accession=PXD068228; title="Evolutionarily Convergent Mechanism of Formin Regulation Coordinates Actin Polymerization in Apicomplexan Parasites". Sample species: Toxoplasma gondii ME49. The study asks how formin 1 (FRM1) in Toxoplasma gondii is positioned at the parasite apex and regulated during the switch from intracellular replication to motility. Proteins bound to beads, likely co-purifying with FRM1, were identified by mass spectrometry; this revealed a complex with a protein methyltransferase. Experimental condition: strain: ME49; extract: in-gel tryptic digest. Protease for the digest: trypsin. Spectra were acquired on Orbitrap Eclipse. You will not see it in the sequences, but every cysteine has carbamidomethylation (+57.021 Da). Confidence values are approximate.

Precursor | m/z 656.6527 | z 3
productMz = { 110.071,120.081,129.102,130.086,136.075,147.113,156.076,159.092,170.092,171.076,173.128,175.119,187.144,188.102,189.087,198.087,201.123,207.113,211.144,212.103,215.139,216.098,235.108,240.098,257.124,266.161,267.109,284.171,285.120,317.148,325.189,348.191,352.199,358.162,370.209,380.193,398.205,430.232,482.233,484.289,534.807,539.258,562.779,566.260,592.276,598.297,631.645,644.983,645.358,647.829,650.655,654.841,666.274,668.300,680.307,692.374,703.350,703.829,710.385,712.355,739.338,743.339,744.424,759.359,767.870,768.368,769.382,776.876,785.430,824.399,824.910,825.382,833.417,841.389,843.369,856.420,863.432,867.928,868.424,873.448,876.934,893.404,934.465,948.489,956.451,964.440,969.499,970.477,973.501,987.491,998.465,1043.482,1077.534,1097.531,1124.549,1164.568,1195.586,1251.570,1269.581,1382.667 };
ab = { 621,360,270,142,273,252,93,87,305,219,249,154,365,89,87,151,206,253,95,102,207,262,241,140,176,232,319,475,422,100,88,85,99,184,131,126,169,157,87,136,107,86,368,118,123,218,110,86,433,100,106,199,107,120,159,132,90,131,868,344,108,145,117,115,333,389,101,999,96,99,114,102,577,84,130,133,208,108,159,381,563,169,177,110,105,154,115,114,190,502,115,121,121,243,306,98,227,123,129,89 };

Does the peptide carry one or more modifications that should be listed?
No reportable modification.

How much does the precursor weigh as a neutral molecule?
In daltons, 1966.936, from (m/z − 1.00728) × 3.

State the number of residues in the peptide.
Length: 18 residues.

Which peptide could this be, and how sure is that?
GGTSIEDIAHNYPESIHK
Match confidence: 99%

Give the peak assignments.
ion	m/z
imm(H)	110.07
y1-H2O	129.10
y1-NH3	130.09
imm(Y)	136.08
y1	147.11
int. TS-H2O	171.08
int. SI-CO	173.13
a3	188.10
int. TS	189.09
b3-H2O	198.09
int. SI	201.12
b3	216.10
y2-H2O	266.16
y2	284.17
b4-H2O	285.12
int. IED	358.16
b5-H2O	398.21
b10-H2O^2	482.23
y4	484.29
b11-H2O^2	539.26
y9^2	562.78
y10^2	598.30
precursor-H2O^3	650.66
y11^2	654.84
y6-H2O	692.37
y12-H2O^2	703.35
y6	710.39
y12^2	712.36
y13-H2O^2	767.87
y13-NH3^2	768.37
y13^2	776.88
y14-NH3^2	824.91
y14^2	833.42
y7-NH3	856.42
y15-H2O^2	867.93
y15-NH3^2	868.42
y7	873.45
y15^2	876.93
y8	987.49
y9	1124.55
y10	1195.59

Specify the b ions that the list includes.
b3.